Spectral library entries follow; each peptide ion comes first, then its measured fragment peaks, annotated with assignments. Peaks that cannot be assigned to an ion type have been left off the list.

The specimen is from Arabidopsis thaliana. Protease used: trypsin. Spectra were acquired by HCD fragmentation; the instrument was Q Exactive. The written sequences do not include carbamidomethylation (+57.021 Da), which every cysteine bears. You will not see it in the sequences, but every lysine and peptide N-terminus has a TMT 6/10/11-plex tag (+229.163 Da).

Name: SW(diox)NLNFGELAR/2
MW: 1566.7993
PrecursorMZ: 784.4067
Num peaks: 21
120.081 29 F immonium
175.119 100 y1
229.129 19 y2-17
230.170 97 whole tag
359.240 40 y3
649.314 54 b3
692.371 19 y6
762.396 54 b4
775.398 22 precursor-18(2+)
775.899 59 precursor-17(2+)
789.390 19 y7-17
806.416 24 y7
858.429 43 b5-18
876.443 74 b5
1023.513 22 b6
1033.534 27 y9
1080.526 23 b7
1181.584 21 a8
1209.573 76 b8
1234.580 65 y10-17
1251.618 20 y10
P(correct): 0.90